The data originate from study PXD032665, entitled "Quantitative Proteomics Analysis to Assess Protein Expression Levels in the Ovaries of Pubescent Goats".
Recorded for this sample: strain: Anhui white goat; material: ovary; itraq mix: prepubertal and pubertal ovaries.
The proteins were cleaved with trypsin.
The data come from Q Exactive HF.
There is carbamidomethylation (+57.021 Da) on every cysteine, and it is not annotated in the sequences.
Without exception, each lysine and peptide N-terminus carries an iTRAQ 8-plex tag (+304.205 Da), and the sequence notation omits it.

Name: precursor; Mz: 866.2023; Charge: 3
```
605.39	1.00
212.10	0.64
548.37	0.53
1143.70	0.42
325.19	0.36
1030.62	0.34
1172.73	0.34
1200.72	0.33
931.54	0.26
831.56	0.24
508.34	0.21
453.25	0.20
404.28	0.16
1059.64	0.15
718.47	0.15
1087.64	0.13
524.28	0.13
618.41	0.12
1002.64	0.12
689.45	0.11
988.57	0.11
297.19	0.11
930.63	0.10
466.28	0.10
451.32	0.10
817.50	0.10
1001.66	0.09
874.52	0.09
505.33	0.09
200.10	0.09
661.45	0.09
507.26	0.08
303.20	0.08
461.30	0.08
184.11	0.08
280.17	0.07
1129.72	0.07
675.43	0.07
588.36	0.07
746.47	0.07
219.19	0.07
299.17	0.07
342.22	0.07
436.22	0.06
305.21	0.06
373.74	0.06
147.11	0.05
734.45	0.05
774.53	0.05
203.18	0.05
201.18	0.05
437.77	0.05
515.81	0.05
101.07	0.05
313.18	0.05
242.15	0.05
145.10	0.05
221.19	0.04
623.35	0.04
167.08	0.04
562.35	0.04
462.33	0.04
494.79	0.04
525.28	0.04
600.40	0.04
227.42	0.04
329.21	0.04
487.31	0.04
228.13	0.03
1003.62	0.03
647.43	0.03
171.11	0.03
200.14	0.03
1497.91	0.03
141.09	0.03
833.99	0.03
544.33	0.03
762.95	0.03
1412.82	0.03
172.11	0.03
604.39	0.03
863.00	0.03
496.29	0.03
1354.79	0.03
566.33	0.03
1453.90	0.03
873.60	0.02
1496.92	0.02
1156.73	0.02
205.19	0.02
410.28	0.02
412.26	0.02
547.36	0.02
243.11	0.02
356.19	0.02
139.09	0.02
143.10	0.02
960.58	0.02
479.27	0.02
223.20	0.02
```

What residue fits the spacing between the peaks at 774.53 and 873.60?
The gap comes to 99.07. The residue that fits is valine (V), residue mass 99.07.

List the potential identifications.
GVTIAQGGVLPNIQAVLLPK (good, 95%)

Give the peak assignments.
  451.32 y1
  548.37 y2
  661.45 y3
  774.53 y4
  873.60 y5
  461.30 b2
  562.35 b3
  675.43 b4
  746.47 b5
  874.52 b6
  931.54 b7
  988.57 b8
  1087.64 b9
  1200.72 b10
  1059.64 y18-H2O^2
  647.43 a4
  718.47 a5
  1172.73 a10
  243.11 int QGG
  299.17 int QAV
  313.18 int IAQ
  325.19 int LPN
  356.19 int NIQ
  453.25 int PNIQ
  623.35 int PNIQAV
  101.07 imm. Q
  305.21 whole tag

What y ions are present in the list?
y1, y2, y3, y4 and y5.

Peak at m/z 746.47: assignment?
The ion b5 accounts for m/z 746.47: the first 5 residues (GVTIA), charge 1+.